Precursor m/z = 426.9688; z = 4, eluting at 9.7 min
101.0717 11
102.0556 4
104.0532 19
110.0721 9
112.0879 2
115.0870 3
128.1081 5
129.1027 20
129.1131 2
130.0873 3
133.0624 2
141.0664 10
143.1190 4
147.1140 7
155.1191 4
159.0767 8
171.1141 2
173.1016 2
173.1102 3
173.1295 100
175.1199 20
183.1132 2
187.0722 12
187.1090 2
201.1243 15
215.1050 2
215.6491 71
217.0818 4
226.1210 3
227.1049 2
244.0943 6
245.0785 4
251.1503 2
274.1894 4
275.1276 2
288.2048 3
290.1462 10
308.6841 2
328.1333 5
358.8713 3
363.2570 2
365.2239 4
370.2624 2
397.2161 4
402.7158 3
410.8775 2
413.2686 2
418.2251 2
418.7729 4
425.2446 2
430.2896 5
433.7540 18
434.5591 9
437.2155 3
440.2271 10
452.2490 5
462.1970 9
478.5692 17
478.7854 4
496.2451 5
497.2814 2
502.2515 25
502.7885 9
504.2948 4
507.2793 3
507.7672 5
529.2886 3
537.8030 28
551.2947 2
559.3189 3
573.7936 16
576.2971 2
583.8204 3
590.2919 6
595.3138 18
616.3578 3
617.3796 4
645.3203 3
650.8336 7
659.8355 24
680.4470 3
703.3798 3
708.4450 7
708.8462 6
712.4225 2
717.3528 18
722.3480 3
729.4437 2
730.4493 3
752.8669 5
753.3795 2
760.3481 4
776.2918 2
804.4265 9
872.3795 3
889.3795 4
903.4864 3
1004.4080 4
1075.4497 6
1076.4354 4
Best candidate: TVADEDAHHLADVRR
Certainty: 99%
Alternative assignments: none found
Elemental formula: C70H113N25O25
Mass error: +7.1 ppm
Intensity explained: 62%
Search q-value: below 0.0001
Taxon: Acididesulfobacillus acetoxydans
Observed mass: 1703.846 Da
Annotated peaks: 173.1295 a(2) | 215.6491 y(3)++ | 537.8030 y(9)++ | 502.2515 y(13)+++ | 659.8355 y(11)++ | 175.1199 y(1) | 717.3528 y(12)++ | 595.3138 y(10)++ | 433.7540 y(7)++ | 478.5692 y(12)+++ | 201.1243 b(2) | 187.0722 int AD | 440.2271 y(11)+++ | 110.0721 H immonium | 159.0767 int AD-CO | 650.8336 y(11)-H2O++ | 708.8462 y(12)-NH3++ | 430.2896 y(3) | 752.8669 y(13)++ | 143.1190 int VA-CO | 102.0556 E immonium | 397.2161 y(10)+++ | 365.2239 y(6)++ | 245.0785 int DE | 217.0818 int DE-CO | 529.2886 y(9)-NH3++ | 616.3578 y(5) | 437.2155 int HLAD | 358.8713 y(9)+++ | 215.1050 int DV | 712.4225 y(6)-NH3 | 425.2446 y(7)-NH3++ | 275.1276 int HH | 183.1132 b(2)-H2O | 308.6841 y(5)++ | 251.1503 int HL | 413.2686 y(3)-NH3 | 171.1141 int VA | 729.4437 y(6) | 129.1131 R immonium | 112.0879 R-NH3 immonium | 187.1090 int DV-CO
Another precursor seems to contribute: MDQVTLKGDDR (3+, m/z 426.55): 290.1462 y(2) | 462.1970 y(4) | 590.2919 y(5) | 703.3798 y(6) | 804.4265 y(7)

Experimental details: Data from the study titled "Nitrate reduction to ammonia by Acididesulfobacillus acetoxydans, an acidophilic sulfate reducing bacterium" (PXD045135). Taxonomy: Acididesulfobacillus acetoxydans. Recorded for this sample: strain: DSM 29876; material: cells; medium: anoxic basal medium with glycerol and yeast extract; time: mid-exponential phase; treatment: nitrate as electron acceptor (20 mM nitrate). For digestion, trypsin was used. Recorded with HCD fragmentation (instrument: Orbitrap Exploris 480).